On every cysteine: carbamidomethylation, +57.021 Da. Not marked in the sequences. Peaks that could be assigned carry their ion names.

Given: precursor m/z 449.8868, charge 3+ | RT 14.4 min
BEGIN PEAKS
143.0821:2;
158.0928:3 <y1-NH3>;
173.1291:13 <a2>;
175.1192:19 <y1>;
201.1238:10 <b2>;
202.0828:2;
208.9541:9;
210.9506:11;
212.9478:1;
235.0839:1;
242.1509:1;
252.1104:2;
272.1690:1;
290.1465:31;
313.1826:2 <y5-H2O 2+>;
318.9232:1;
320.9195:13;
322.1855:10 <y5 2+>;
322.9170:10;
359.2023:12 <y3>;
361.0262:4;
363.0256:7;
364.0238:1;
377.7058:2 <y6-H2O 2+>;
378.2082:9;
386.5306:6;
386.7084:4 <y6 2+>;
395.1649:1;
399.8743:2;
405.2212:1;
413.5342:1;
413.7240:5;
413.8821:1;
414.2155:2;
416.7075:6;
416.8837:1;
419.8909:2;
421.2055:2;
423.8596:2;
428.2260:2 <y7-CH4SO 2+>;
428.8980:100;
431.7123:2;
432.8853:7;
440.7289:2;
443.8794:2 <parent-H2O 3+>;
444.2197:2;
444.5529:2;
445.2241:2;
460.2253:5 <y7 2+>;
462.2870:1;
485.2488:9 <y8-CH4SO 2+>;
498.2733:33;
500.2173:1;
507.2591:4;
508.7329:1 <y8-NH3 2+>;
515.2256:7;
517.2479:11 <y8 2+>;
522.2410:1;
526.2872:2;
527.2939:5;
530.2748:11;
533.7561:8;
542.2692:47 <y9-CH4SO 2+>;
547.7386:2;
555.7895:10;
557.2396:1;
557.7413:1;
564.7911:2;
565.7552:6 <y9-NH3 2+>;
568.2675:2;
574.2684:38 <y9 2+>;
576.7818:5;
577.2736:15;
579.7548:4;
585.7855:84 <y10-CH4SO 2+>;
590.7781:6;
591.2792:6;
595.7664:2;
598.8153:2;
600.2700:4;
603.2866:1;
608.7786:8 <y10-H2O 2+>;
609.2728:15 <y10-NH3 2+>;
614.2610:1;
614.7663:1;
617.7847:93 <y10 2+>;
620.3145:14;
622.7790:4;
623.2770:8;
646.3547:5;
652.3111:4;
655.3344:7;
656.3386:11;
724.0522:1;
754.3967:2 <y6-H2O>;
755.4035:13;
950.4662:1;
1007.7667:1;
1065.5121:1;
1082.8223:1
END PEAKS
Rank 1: LSNNM(ox)EQRPSR
Confidence in the match: very high, 99%
Modified residues: oxidation on M5; Molecular formula: C52H90N20O20S; Protein match: YEATS domain-containing protein 2 (YEATS2, Q9ULM3); Observed mass: 1346.639 Da

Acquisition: Sample organism: Homo sapiens. Digestion enzyme: trypsin. These are HCD spectra.